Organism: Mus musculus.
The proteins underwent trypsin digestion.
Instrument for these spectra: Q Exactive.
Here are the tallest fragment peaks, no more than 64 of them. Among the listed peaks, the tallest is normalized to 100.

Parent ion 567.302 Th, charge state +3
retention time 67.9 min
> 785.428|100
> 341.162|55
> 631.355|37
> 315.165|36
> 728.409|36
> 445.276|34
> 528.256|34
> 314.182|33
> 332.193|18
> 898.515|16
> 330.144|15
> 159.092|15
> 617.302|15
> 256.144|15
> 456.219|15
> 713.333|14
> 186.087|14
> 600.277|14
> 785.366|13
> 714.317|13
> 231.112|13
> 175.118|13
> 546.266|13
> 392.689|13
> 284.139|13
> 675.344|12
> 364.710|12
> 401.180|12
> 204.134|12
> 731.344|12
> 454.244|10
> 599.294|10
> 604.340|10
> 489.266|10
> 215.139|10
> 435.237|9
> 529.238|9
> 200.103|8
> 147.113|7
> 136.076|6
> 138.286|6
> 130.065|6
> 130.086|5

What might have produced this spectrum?
QFAAQANAIGPWIQGK
Posterior probability: 0.99
Lower-ranked matches: none

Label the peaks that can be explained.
{"y1-NH3+": 130.086, "y1+": 147.113, "W immonium": 159.092, "internal AN": 186.087, "internal AQ": 200.103, "y2+": 204.134, "internal PW-CO": 256.144, "internal PW": 284.139, "y3-H2O+": 314.182, "y3-NH3+": 315.165, "b3-NH3+": 330.144, "y3+": 332.193, "internal GPW": 341.162, "y6++": 364.710, "b4-NH3+": 401.180, "y4+": 445.276, "internal IGPW": 454.244, "b5-H2O+": 528.256, "b5-NH3+": 529.238, "b5+": 546.266, "b6-H2O+": 599.294, "b6-NH3+": 600.277, "b6+": 617.302, "y5+": 631.355, "b7-H2O+": 713.333, "b7-NH3+": 714.317, "y6+": 728.409, "b7+": 731.344, "y7+": 785.428, "y8+": 898.515}

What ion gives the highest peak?
Peak m/z 785.428 -> y7+: the last 7 residues (GPWIQGK), charge 1+.